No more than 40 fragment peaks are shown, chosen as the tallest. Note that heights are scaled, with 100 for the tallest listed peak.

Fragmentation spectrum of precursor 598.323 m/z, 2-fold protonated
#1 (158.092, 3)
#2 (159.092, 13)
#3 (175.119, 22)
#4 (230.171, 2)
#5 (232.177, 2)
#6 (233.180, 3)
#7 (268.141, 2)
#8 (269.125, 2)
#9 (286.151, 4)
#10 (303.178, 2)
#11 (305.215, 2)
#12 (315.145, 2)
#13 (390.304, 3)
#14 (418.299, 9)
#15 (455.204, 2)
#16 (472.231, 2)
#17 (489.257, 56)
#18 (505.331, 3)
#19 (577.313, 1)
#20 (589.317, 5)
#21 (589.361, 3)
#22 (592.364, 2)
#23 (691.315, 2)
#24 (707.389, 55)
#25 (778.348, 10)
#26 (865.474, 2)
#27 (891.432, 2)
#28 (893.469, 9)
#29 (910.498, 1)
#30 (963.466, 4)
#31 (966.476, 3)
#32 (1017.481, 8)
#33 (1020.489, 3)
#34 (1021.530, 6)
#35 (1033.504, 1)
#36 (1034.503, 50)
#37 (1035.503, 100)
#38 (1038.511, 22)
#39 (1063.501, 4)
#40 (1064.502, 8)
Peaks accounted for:
| m/z | ion |
|---|---|
| 175.12 | y(1)+ +R |
| 303.18 | y(2)+ +Q |
| 489.26 | y(3)+ +W |
| 691.32 | y(5)+ +SD |
| 778.35 | y(6)+ +S |
| 418.30 | b(1)+ +(tmtpro)-I |
| 505.33 | b(2)+ +S |
| 592.36 | b(3)+ +S |
| 707.39 | b(4)+ +D |
| 893.47 | b(5)+ +W |
| 1021.53 | b(6)+ +Q |
| 158.09 | y(1)-NH3+ |
| 286.15 | y(2)-NH3+ |
| 472.23 | y(3)-NH3+ |
| 390.30 | a(1)+ |
| 865.47 | a(5)+ |
| 589.32 | prec-H2O++ |
| 315.15 | WQ internal |
| 159.09 | immonium W |
| 305.22 | whole tag |
Candidate: (tmtpro)-ISSDWQR - 0.99
Mods: a TMTpro tag on the N-terminus; Elemental formula: C46[13C]7H83N13[15N]2O16; Intensity explained: 48%; Backbone bonds with an ion: 6 of 6; Source protein: Leucine-rich PPR motif-containing protein, mitochondrial (Lrpprc, Q6PB66); Location: 966-972; Organism: Mus musculus; Observed mass: 1194.631 Da

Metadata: The origin of the sample is Mus musculus. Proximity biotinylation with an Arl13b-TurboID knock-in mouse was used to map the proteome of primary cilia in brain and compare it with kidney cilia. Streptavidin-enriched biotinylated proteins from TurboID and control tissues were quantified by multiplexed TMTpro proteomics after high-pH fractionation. The sample: extract: streptavidin-enriched biotinylated proteins; fraction: fraction 9. The enzyme used for digestion was trypsin. Fragmented by HCD.